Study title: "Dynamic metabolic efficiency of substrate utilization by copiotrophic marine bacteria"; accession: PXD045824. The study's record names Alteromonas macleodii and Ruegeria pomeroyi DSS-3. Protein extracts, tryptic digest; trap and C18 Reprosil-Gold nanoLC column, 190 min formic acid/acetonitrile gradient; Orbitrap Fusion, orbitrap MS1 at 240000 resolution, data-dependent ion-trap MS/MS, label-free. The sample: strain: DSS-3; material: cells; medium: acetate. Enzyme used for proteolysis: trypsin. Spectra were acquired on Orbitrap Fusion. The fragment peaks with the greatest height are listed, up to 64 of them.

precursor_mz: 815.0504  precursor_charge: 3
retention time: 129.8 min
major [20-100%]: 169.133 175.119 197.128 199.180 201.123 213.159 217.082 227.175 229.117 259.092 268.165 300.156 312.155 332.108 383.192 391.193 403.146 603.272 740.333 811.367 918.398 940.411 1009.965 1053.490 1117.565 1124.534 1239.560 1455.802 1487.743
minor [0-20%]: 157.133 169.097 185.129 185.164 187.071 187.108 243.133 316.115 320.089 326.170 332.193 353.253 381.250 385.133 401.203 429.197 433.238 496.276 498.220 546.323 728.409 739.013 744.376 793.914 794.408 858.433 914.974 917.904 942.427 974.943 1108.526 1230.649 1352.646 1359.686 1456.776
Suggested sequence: IDPVALTDCYLDAIEAHPDSER
Certainty: firm
Formula: C105H163N27O38S
Mass error: -3.2 ppm
Intensity explained: 51%
Taxon: Ruegeria pomeroyi
Observed mass: 2442.129 Da
Peak assignments:
y5+	603.272
int. PVA	268.165
y8+	940.411
y11+	1239.560
y7+	811.367
y9+	1053.490
y6+	740.333
y3+	391.193
b2+	229.117
y18++	1009.965
y10+	1124.534
a2+	201.123
int. DPVA	383.192
int. LDA	300.156
y1+	175.119
y16++ M+1	918.398
int. DPV	312.155
int. DSE	332.108
b5+	496.276
y16++	917.904
int. PVAL	381.250
y12+	1352.646
b3+	326.170
int. TDC	320.089
int. DAIE	429.197
int. ALTD	401.203
y20+++	739.013